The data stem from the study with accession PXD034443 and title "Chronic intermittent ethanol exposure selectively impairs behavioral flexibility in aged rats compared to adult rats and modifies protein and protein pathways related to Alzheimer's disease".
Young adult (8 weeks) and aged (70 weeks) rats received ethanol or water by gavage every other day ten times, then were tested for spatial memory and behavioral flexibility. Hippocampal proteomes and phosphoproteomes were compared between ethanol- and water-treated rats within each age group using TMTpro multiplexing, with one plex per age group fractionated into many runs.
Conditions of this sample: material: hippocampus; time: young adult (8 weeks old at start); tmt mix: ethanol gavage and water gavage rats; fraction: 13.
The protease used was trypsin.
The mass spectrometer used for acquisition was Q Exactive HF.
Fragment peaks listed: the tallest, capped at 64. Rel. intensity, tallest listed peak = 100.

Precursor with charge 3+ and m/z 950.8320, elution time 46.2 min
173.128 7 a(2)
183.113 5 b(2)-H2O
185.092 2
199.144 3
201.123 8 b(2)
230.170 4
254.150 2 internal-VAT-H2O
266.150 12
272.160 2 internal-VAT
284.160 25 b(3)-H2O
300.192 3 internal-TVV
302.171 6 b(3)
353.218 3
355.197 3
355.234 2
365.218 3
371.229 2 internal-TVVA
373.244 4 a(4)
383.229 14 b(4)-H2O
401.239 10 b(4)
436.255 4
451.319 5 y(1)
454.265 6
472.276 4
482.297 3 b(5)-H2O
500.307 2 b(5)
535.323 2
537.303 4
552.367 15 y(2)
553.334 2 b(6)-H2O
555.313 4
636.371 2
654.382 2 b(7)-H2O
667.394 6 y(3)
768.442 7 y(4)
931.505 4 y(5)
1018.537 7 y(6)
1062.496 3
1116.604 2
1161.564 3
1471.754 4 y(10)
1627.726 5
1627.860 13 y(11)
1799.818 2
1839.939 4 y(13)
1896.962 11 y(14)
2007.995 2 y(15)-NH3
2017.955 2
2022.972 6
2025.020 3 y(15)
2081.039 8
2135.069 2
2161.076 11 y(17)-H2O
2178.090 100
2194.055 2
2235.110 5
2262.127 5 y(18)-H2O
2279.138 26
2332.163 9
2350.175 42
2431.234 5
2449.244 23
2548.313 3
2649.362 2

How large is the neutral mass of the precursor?
2849.474 Da, which is the difference m/z − 1.00728 multiplied by 3.

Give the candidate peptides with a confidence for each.
VTTVVATPGQGPDRPQEVSYTDTK[TMTpro] (very strong, 99%)

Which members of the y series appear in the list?
y1, y2, y3, y4, y5, y6, y10, y11, y13, y14 and y15.

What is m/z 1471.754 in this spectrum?
Ion: y(10). m/z: 1471.754. Corresponds to the last 10 residues (PQEVSYTDTK), charge 1+.

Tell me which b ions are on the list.
b2, b3, b4 and b5.

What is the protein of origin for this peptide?
Glycogen synthase kinase-3 beta (Gsk3b, P18266), residues 37 to 60.